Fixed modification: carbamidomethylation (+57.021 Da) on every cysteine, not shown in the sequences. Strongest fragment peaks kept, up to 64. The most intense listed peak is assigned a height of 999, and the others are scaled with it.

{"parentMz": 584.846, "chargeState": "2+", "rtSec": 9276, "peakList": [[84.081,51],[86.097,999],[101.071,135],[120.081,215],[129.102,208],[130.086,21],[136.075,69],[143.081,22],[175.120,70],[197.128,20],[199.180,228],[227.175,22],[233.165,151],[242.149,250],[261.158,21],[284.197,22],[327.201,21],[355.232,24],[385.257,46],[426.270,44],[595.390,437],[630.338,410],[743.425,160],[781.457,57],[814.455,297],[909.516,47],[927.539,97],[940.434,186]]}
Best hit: AAVIALPVQMR
Confidence in the match: secure
PTMs: none; Elemental formula: C52H93N15O13S; Calculated mass: 1167.6798 Da; Intensity explained: 59%; Bond coverage: 6 of 10; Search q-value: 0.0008; Source protein: Thiopurine S-methyltransferase (tpm, Q88LQ9); Organism: Pseudomonas putida; Neutral mass: 1167.677 Da
Peak assignments:
  86.097 imm(L/I)
  101.071 imm(Q)
  143.081 b2+
  175.120 y1+
  197.128 int(PV)
  242.149 b3+
  284.197 int(AVI)
  355.232 b4+
  426.270 b5+
  630.338 y5+
  743.425 y6+
  814.455 y7+
  927.539 y8+

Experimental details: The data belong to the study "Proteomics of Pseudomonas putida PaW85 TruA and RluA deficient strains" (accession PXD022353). The sample was prepared from Pseudomonas putida KT2440. The study asks how loss of the tRNA pseudouridine synthases TruA or RluA changes the proteome of Pseudomonas putida, in relation to an elevated mutation frequency. Wild-type, truA deletion and rluA deletion strains were grown in three independent cultures each to mid-log phase and compared by label-free whole-cell proteomics. Sample conditions: strain: PaW85 (KT2440 isogenic); material: whole cells; genotype: rluA deletion; medium: M9 glucose + casamino acids; time: mid-log phase. Enzyme used for proteolysis: trypsin. Tandem mass spectra were obtained on LTQ Orbitrap XL.